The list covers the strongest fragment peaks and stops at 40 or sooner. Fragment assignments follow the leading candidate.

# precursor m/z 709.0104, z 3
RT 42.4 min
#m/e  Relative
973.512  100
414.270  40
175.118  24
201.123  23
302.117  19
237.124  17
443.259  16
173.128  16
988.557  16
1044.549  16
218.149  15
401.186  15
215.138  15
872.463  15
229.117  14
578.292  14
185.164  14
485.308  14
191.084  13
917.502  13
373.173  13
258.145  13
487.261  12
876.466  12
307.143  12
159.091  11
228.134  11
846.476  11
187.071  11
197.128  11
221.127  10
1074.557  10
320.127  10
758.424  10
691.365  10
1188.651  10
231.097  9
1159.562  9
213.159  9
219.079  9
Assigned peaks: 218.15 y2 +AK; 414.27 y4 +PV; 485.31 y5 +A; 758.42 y7 +C(cam)L; 872.46 y8 +N; 973.51 y9 +T; 487.26 y9^2; 1074.56 y10 +T; 219.08 b2 +SM; 320.13 b3 +T; 201.12 y2-NH3; 302.12 b3-H2O; 401.19 b4-H2O; 191.08 a2; 185.16 internal-VI-CO; 197.13 internal-PV; 213.16 internal-VI
Best hit: SMTVISNASC(cam)TTNC(cam)LAPVAK - probable
Mods: carbamidomethylation on C10 and carbamidomethylation on C14 | Elemental formula: C86H149N25O31S3 | Calculated mass: 2124.0013 Da | Error: +3.8 ppm | Explained intensity: 53% | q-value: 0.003 | Precursor neutral mass: 2124.009 Da | Order taken from the database: S1-M2, V4-C10, C14-L15, P17-V18, A19-K20

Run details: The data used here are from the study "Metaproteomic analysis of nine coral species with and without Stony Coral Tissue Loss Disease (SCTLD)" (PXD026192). Sample conditions: organism: Meandrina meandrites; material: coral nubbin (tissue with skeleton). Proteolysis: trypsin. Spectrometer: Orbitrap Fusion Lumos.